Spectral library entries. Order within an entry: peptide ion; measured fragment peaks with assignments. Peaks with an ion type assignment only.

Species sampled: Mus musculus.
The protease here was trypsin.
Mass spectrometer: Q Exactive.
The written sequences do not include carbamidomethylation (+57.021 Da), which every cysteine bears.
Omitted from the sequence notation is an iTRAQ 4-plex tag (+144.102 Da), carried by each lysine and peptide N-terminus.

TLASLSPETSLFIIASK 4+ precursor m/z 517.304
  120.081 (22%) <immonium F>
  145.108 (19%) <intact tag>
  227.103 (10%) <int(PE)>
  246.157 (17%) <b1>
  291.215 (100%) <y1>
  310.139 (6%) <int(PET-18)>
  328.150 (7%) <int(PET)>
  359.241 (14%) <b2>
  378.247 (36%) <y2>
  402.283 (6%) <a3>
  430.278 (39%) <b3>
  431.276 (6%) <y3-18>
  449.284 (48%) <y3>
  499.300 (69%) <b4-18>
  562.368 (23%) <y4>
  612.384 (12%) <b5-18>
  630.396 (8%) <b5>
  675.334 (8%) <int(PETSLF)>
  675.451 (5%) <y5>
  699.416 (12%) <b6-18>
  717.427 (21%) <b6>
Certainty: 99%